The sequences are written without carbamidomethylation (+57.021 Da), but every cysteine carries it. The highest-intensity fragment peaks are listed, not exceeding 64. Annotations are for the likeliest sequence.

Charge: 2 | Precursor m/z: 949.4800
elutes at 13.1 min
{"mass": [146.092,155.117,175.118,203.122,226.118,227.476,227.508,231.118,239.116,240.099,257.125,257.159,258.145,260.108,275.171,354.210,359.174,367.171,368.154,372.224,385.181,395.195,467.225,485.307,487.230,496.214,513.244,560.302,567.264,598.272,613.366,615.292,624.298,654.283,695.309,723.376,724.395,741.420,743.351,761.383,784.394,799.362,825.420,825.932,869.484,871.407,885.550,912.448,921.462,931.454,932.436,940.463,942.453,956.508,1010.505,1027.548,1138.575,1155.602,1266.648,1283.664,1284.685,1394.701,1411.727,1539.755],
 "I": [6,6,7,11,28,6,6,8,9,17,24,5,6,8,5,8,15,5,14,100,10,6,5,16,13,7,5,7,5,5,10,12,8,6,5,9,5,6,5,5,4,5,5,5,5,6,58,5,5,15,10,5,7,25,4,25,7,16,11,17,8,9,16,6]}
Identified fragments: 275.171 -> y2; 372.224 -> y3; 485.307 -> y4; 613.366 -> y5; 741.420 -> y6; 869.484 -> y7; 956.508 -> y8; 1027.548 -> y9; 1155.602 -> y10; 1283.664 -> y11; 1411.727 -> y12; 231.118 -> b2; 359.174 -> b3; 487.230 -> b4; 615.292 -> b5; 743.351 -> b6; 871.407 -> b7; 942.453 -> b8; 257.159 -> y2-H2O; 258.145 -> y2-NH3; 354.210 -> y3-H2O; 724.395 -> y6-NH3; 1138.575 -> y10-NH3; 1266.648 -> y11-NH3; 1394.701 -> y12-NH3; 761.383 -> y13-H2O²⁺; 825.420 -> y14-H2O²⁺; 598.272 -> b5-NH3; 203.122 -> a2; 940.463 -> p-H2O²⁺; 226.118 -> internal PQ; 257.125 -> internal QQ; 260.108 -> internal MQ; 385.181 -> internal QQQ; 513.244 -> internal QQQQ
Ranking:
#1 VMQQQQQASQQQLPQK: 0.99
Precursor error: -1.1 ppm
Explained intensity: 64%
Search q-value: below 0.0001
Protein match: Splicing factor 3A subunit 1 (SF3A1, A2VDN6)
Organism: Bos taurus
Measured neutral mass: 1896.945 Da
Order not fixed by the main ion series: V1-M2, Q15-K16

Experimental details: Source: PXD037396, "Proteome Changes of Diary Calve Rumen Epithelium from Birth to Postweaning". Species of origin: Bos taurus. Experimental condition: strain: Holstein; material: rumen epithelium. Cleaved with trypsin. Mass spectrometer Q Exactive HF, fragmentation HCD.